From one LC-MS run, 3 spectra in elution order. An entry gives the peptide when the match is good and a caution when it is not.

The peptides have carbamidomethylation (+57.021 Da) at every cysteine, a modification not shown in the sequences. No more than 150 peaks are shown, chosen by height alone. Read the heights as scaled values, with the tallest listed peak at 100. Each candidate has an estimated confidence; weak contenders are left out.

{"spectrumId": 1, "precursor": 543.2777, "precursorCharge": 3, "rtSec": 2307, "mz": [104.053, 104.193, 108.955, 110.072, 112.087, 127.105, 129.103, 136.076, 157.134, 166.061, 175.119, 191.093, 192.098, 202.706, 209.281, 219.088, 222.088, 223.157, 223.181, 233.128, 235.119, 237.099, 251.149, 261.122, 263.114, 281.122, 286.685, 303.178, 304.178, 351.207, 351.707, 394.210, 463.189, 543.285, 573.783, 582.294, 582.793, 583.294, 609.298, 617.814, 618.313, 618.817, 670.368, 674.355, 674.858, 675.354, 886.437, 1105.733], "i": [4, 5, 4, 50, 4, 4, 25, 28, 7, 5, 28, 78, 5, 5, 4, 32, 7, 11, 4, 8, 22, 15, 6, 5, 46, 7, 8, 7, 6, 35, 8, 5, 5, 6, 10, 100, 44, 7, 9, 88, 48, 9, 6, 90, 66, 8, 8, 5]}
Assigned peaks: 110.072 [H immonium], 112.087 [R-NH3 immonium], 136.076 [Y immonium], 175.119 [y1], 223.157 [int(HL-CO)], 233.128 [b4^2+], 251.149 [int(HL)], 261.122 [int(PY)], 263.114 [b2-H2O], 281.122 [b2], 286.685 [y4^2+], 303.178 [y2], 351.207 [y5^2+], 351.707 [y5^2+ isotope], 394.210 [b3], 573.783 [y9-NH3^2+], 582.294 [y9^2+], 582.793 [y9^2+ isotope], 583.294 [y9^2+ 2nd isotope], 609.298 [y10-NH3^2+], 617.814 [y10^2+], 618.313 [y10^2+ isotope], 618.817 [y10^2+ 2nd isotope], 674.355 [y11^2+], 674.858 [y11^2+ isotope], 675.354 [y11^2+ 2nd isotope], 886.437 [y7-NH3]
Likeliest peptide: (ac)-THLAPYSDELRQR
Certainty: fairly confident
Lower-ranked matches: none in contention
Source protein: Apolipoprotein A-I (APOA1, P02647) | Residues: 185-197

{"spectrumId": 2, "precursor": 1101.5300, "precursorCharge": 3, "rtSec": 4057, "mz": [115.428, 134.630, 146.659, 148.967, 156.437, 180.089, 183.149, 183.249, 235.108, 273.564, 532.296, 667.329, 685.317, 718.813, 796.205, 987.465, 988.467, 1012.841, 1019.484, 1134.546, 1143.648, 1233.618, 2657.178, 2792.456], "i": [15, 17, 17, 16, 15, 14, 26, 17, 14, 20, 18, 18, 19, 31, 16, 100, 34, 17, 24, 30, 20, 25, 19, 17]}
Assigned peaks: 235.108 [b2], 718.813 [b15-H2O^2+], 987.465 [y9], 988.467 [y9 isotope], 1134.546 [y10], 1233.618 [y11]
Likeliest peptide: YAGGTNDKGIGMGMTVPISFAVFPNEDGSLQK picked at isotope +1
Certainty: doubtful
Lower-ranked matches: YAGGTN(deam)DKGIGMGMTVPISFAVFPNEDGSLQK [doubtful]

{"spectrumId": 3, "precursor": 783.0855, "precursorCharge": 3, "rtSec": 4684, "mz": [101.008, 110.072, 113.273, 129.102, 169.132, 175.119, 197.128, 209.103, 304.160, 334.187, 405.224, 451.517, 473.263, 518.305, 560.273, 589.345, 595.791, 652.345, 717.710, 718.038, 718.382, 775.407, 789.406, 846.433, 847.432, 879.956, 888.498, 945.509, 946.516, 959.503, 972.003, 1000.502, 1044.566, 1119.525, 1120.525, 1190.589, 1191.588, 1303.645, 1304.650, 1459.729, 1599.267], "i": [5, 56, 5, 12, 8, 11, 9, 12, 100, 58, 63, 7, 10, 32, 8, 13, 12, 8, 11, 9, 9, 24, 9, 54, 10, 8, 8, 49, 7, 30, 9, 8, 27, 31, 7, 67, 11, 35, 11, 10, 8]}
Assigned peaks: 110.072 [H immonium], 169.132 [a2], 175.119 [y1], 197.128 [b2], 209.103 [int(AH)], 304.160 [y2], 334.187 [b3], 405.224 [b4], 473.263 [b10^2+], 518.305 [b5], 560.273 [y9^2+], 589.345 [b6], 595.791 [y10^2+], 652.345 [y11^2+], 717.710 [y20^3+], 718.382 [b7], 775.407 [b8], 789.406 [y6], 846.433 [y7], 847.432 [y7 isotope], 879.956 [y16^2+], 888.498 [b9], 945.509 [b10], 946.516 [b10 isotope], 959.503 [y8], 972.003 [y18^2+], 1044.566 [b11], 1119.525 [y9], 1120.525 [y9 isotope], 1190.589 [y10], 1191.588 [y10 isotope], 1303.645 [y11], 1304.650 [y11 isotope], 1459.729 [y13]
Likeliest peptide: (+26)-VAHALAEGLGVIACIGEKLDER
Certainty: fairly confident
Lower-ranked matches: none in contention
Source protein: Triosephosphate isomerase (TPI1, P60174) | Residues: 114-135

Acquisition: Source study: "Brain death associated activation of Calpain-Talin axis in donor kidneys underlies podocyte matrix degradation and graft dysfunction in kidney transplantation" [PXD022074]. Source organism: Homo sapiens. The study asks whether proteolytic degradation of podocyte cytoskeletal proteins in kidneys donated after brain death relates to post-transplant graft dysfunction. Pooled donor kidney biopsies from suboptimal and good outcome groups were separated by SDS-PAGE, and gel lanes were cut into slices for protein topography and migration analysis (PROTOMAP). Each pool was run in two aliquot lanes. Conditions of this sample: run type: fraction series; material: kidney cortex biopsy, pooled; fraction: gel slice 19. Enzyme used for proteolysis: trypsin. The instrument was Q Exactive HF.